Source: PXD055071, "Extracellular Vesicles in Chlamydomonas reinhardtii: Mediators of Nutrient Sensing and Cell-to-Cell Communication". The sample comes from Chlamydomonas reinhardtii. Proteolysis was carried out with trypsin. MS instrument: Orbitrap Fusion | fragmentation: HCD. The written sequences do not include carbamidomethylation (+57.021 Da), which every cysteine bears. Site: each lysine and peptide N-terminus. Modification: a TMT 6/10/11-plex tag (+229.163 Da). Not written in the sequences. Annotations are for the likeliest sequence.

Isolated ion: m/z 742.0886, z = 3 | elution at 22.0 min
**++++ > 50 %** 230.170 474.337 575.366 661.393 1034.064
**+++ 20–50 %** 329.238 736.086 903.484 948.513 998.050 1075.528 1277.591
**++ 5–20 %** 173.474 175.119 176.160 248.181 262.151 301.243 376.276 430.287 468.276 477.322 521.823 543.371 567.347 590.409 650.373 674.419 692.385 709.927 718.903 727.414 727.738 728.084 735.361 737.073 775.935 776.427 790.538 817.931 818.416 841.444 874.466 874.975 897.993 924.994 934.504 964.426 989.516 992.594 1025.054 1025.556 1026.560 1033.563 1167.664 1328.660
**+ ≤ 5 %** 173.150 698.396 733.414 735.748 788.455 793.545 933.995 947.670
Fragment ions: 376.28 y1 +K, 477.32 y2 +T, 590.41 y3 +L, 947.67 y4 +K, 474.34 y4++, 575.37 y6++ +SD, 661.39 y8++ +GD, 718.90 y9++ +D, 775.94 y10++ +N, 841.44 y11++ +M, 897.99 y12++ +I, 948.51 y13++ +T, 329.24 b1 +V, 430.29 b2 +T, 543.37 b3 +I, 674.42 b4 +M, 788.46 b5 +N, 903.48 b6 +D, 1075.53 b8 +GD, 1277.59 b10 +SD, 817.93 b11++ +K, 874.47 b12++ +L, 924.99 b13++ +T, 301.24 a1, 736.09 precursor-H2O+++, 230.17 intact tag, 874.98 b12++ iso1
Proposed sequence: VTIMNDGDSDKLTK
Confidence in the match: high, 99%
Elemental formula: C87[13C]12H169N20[15N]3O31S
Calculated mass: 2223.2389 Da
Precursor error: +2.3 ppm
Matched intensity: 59%
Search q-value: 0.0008
Precursor neutral mass: 2223.244 Da
Order taken from the database: G7-D8, S9-D10